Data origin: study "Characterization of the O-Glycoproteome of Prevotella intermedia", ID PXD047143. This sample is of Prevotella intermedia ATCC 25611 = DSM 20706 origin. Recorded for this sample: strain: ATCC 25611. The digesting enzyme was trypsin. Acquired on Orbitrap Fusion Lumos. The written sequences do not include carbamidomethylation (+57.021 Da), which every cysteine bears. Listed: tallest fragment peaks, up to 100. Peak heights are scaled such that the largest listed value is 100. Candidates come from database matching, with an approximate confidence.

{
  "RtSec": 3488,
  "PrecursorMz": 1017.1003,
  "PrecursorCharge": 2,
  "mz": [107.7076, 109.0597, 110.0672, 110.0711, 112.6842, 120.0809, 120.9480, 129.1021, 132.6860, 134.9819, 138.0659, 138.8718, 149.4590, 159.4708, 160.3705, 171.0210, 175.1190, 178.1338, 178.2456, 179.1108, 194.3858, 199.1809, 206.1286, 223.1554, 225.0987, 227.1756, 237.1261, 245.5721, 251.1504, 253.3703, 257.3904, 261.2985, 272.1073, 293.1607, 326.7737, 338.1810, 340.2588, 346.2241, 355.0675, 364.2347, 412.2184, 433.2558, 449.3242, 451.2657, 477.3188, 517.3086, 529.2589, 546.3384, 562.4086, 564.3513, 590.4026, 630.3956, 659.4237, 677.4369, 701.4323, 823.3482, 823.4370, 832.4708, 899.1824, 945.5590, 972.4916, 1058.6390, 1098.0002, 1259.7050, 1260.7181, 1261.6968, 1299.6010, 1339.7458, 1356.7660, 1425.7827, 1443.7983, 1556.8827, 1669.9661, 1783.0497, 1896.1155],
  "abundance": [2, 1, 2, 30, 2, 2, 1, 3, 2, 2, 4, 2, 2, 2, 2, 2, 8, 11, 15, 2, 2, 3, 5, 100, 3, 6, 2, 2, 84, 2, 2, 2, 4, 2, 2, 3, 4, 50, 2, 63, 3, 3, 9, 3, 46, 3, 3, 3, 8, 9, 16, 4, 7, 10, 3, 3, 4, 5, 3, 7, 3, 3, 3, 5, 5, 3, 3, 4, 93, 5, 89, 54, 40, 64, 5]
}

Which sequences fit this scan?
HIILLSPSNLLMALQLTR (99%)

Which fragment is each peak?
mz,ion
110.0711,imm(H)
175.1190,y1
199.1809,int(II-CO)
223.1554,a2
227.1756,int(II)
251.1504,b2
340.2588,int(IIL)
346.2241,b3-H2O
364.2347,b3
412.2184,int(PSNL)
449.3242,a4
477.3188,b4
517.3086,y4
562.4086,a5
590.4026,b5
630.3956,y5
659.4237,b6-H2O
677.4369,b6
701.4323,y6
832.4708,y7
945.5590,y8
1058.6390,y9
1259.7050,y11
1260.7181,y11 M+1
1339.7458,y12-NH3
1356.7660,y12
1425.7827,y13-H2O
1443.7983,y13
1556.8827,y14
1669.9661,y15
1783.0497,y16

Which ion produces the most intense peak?
m/z 223.1554 is identified as a2, representing the first 2 residues (HI), charge 1+, minus CO.

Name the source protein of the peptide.
DNA recombination protein RmuC (CTM58_13635, A0A2M8TQ43), residues 330 to 347 (not unique: other genes encoding it, 13).

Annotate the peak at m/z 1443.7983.
At m/z 1443.7983 the ion is y13, which denotes the last 13 residues (SPSNLLMALQLTR), charge 1+.

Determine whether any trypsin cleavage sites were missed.
Zero.